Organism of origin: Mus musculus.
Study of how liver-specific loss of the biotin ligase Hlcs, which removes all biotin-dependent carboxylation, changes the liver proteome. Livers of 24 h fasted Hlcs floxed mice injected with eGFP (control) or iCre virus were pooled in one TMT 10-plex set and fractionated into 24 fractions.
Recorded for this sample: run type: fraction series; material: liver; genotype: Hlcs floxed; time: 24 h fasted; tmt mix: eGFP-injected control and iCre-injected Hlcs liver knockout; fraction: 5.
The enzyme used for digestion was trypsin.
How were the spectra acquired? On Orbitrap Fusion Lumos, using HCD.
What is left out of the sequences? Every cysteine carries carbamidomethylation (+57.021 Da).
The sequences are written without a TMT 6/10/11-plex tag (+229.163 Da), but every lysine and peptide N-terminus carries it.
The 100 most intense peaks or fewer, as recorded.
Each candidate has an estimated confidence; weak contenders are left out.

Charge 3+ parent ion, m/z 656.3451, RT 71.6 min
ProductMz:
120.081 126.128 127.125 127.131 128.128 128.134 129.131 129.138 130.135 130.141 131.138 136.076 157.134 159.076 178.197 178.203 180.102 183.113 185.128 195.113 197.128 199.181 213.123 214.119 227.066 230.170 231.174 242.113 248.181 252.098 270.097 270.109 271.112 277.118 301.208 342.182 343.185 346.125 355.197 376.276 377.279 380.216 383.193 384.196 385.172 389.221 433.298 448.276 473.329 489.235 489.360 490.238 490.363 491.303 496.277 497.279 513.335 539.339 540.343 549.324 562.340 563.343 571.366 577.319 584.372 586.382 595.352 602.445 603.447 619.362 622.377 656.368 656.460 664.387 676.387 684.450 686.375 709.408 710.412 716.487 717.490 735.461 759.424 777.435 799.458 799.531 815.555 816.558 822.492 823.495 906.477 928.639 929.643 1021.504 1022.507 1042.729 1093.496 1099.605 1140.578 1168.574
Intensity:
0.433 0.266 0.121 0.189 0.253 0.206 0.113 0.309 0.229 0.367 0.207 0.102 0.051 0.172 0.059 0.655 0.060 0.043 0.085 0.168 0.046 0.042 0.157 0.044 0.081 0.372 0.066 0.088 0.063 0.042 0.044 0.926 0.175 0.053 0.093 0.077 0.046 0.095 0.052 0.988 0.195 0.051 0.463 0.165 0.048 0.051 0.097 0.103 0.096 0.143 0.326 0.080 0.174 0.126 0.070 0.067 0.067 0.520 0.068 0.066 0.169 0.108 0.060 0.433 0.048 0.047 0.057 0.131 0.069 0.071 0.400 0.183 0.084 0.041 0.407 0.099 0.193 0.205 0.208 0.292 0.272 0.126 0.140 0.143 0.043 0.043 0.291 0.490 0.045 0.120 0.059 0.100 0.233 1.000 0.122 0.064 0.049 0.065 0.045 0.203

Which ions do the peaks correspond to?
1021.504 [b7] | 376.276 [y1] | 539.339 [y2] | 120.081 [immonium F] | 577.319 [b3] | 676.387 [b4] | 622.377 [y3-CH4SO] | 230.170 [tag ion] | 130.141 [reporter ion] | 129.138 [reporter ion] | 126.128 [reporter ion] | 128.128 [reporter ion] | 130.135 [reporter ion] | 131.138 [reporter ion] | 128.134 [reporter ion] | 1168.574 [b8] | 377.279 [y1 iso1] | 686.375 [y3] | 127.131 [reporter ion] | 777.435 [b5] | 759.424 [b5-H2O] | 735.461 [y4-CH4SO] | 1022.507 [b7 iso1] | 127.125 [reporter ion] | 129.131 [reporter ion] | 448.276 [b2] | 136.076 [immonium Y] | 346.125 [int TED] | 301.208 [b1] | 540.343 [y2 iso1] | 231.174 [tag ion iso1] | 549.324 [a3] | 906.477 [b6] | 1140.578 [a8] | 799.458 [y4]

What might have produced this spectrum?
AFEVTEDFLM(+15.99)YK [high, 99%]

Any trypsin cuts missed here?
Zero.

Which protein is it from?
Pro-cathepsin H (Ctsh, P49935), residues 250 to 261.